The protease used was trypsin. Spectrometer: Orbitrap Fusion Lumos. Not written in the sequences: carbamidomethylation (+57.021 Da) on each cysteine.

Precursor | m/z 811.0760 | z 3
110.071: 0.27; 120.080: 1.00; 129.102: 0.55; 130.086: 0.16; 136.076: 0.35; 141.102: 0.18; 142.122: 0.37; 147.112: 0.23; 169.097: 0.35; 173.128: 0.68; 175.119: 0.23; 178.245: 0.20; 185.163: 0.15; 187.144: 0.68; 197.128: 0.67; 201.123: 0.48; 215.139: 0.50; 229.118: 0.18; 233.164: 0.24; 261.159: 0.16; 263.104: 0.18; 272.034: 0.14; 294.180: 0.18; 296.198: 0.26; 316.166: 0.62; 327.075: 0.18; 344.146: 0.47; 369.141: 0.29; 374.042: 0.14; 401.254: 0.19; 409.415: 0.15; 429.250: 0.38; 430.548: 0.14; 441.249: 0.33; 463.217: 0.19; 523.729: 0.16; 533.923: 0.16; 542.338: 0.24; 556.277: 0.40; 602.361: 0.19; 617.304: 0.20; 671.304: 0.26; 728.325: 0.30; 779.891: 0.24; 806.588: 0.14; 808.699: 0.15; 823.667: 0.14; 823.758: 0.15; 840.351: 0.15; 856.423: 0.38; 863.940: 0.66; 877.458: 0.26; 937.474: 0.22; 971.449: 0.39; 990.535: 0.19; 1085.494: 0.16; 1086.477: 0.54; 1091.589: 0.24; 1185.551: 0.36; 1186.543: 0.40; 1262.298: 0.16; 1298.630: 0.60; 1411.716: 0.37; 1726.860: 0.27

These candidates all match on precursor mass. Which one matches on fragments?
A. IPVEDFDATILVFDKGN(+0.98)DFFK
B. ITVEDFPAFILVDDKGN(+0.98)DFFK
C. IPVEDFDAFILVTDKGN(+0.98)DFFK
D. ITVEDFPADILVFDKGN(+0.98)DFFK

Option B. How many b and y ions match? 8 for A, 17 for B, 8 for C and 13 for D.

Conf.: almost certain, 99%
Annotation: 120.08 (imm. F) | 129.10 (y1-18) | 130.09 (y1-17) | 141.10 (internal PA-28) | 147.11 (y1) | 169.10 (internal PA) | 173.13 (internal TV-28) | 187.14 (a2) | 197.13 (b2-18) | 201.12 (internal TV) | 215.14 (b2) | 229.12 (internal VE) | 233.16 (internal FI-28) | 261.16 (internal FI) | 263.10 (internal DF) | 294.18 (y2) | 296.20 (b3-18) | 316.17 (internal FPA) | 344.15 (internal VED) | 429.25 (internal PAFI) | 441.25 (y3) | 542.34 (internal PAFIL) | 556.28 (y4) | 671.30 (y5) | 728.33 (y6) | 779.89 (y13^2) | 856.42 (y7) | 863.94 (y15^2) | 937.47 (y16^2) | 971.45 (y8) | 1086.48 (y9) | 1185.55 (y10) | 1298.63 (y11) | 1411.72 (y12) | 1726.86 (y15)